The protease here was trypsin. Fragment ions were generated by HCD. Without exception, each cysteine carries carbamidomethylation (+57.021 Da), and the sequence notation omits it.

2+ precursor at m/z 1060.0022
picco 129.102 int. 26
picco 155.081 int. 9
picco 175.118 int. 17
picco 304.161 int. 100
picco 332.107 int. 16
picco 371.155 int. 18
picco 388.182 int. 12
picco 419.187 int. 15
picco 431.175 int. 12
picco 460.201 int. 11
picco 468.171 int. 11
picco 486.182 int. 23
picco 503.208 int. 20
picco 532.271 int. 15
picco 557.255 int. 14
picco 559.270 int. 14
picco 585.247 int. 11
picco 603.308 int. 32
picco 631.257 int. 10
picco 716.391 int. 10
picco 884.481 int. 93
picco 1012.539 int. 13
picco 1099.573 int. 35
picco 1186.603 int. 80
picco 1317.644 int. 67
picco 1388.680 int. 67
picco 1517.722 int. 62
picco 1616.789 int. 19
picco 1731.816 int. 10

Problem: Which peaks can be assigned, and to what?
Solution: {"y1": 175.118, "y2": 304.161, "y3": 419.187, "y4": 532.271, "y5": 603.308, "y6": 716.391, "y8": 884.481, "y9": 1012.539, "y10": 1099.573, "y11": 1186.603, "y12": 1317.644, "y13": 1388.680, "y14": 1517.722, "y15": 1616.789, "y16": 1731.816, "b3": 388.182, "b4": 503.208, "b3-NH3": 371.155, "b4-NH3": 486.182, "b5-NH3": 585.247, "internal TDD": 332.107, "internal TDDV": 431.175}

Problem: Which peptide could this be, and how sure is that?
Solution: [+43.0058]-KTDDVEAMSSQPALALDER
Confidence: 99%

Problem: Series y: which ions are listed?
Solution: y1, y2, y3, y4, y5, y6, y8, y9, y10, y11, y12, y13, y14, y15 and y16.

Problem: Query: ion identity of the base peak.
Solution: The m/z 304.161 peak is y2, meaning the last 2 residues (ER), charge 1+.